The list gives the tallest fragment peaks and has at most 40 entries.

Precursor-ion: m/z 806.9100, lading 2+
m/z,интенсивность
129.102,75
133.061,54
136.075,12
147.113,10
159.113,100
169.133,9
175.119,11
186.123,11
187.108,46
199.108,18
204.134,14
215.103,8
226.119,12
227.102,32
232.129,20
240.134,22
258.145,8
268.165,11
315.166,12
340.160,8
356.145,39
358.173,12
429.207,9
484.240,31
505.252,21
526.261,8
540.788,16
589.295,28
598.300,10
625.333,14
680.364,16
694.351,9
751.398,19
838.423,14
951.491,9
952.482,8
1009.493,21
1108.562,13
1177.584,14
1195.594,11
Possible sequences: {"SVPEEKPVASGGGVSVN": "75%", "something unlisted": "25%"}
Observed mass: 1611.805 Da
Interpreted peaks: y1 = 133.06, y2 = 232.13, y7 = 589.30, b2 = 187.11, b13 = 1195.59, b13^2 = 598.30, y2-NH3 = 215.10, b13-H2O = 1177.58, a2 = 159.11, int VAS-H2O = 240.13, int VAS = 258.15, int PVA = 268.17, int VASG = 315.17, int PEE = 356.15, int PEEK = 484.24, int PEEKPV = 680.36

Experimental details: Recorded for this sample: organism: Alternaria alternata; material: resting conidia. The peptides result from digestion with trypsin. The experiment used Q Exactive as its mass spectrometer.